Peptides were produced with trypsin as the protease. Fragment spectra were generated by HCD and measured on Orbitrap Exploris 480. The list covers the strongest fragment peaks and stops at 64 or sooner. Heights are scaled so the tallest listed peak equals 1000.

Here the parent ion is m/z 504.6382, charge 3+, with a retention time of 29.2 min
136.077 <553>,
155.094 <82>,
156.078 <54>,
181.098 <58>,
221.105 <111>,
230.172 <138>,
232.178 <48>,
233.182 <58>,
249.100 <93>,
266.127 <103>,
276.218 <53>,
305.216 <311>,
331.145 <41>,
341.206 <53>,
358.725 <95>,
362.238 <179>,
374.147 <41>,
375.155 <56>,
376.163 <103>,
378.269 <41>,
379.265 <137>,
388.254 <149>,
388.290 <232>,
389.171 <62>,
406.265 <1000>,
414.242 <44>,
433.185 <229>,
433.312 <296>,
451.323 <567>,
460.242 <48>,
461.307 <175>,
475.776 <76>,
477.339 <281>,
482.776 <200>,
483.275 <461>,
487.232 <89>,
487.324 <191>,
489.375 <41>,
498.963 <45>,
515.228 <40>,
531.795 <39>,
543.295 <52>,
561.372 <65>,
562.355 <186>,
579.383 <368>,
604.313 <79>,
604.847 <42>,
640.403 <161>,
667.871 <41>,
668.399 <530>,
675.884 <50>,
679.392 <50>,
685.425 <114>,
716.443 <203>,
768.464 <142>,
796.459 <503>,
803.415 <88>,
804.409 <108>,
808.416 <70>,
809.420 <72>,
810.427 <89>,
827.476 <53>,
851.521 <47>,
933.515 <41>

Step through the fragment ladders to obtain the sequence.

The precursor ion at m/z 504.6382 carries charge 3+, so its neutral mass is 1510.893 Da.

The y series goes from the C-terminus, and its starting value is water plus a proton (19.018):
y1 451.323: +432.305 = K(+304.21)
y2 579.383: +128.060 = Q
y3 716.443: +137.060 = H
What remains between the final y ion and the whole peptide (MH+)? 795.46 = an open gap

b ladder, read from the N-terminal end, beginning with a proton (1.007):
b1 406.265: +405.258 = T with the terminal +304.21
b3 668.399: +262.134 = tentatively V + Y, order unknown
b4 796.459: +128.060 = Q
b5 933.515: +137.056 = H
MH+ - H2O - last b ion: 560.37 = tentatively K(+304.21) + Q, order unknown

The steps fix [TMTpro]-T{262.134}QHQK[TMTpro], where a mass stands for residues that they leave open.

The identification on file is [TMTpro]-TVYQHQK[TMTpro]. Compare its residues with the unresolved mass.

The gap of 262.134 is VY, calculated 262.132.
Its calculated mass is 1510.875 Da, and the precursor gives 1510.893.

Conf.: firm
Peaks accounted for:
136.077: immonium Y
266.127: internal QH
305.216: cleaved tag
358.725: y3++
378.269: a1
406.265: b1
414.242: y4-NH3++
433.312: y1-H2O
451.323: y1
477.339: a2
487.324: b2-H2O
498.963: parent-NH3+++
561.372: y2-H2O
562.355: y2-NH3
579.383: y2
640.403: a3
668.399: b3
716.443: y3
768.464: a4
796.459: b4
827.476: y4-NH3
933.515: b5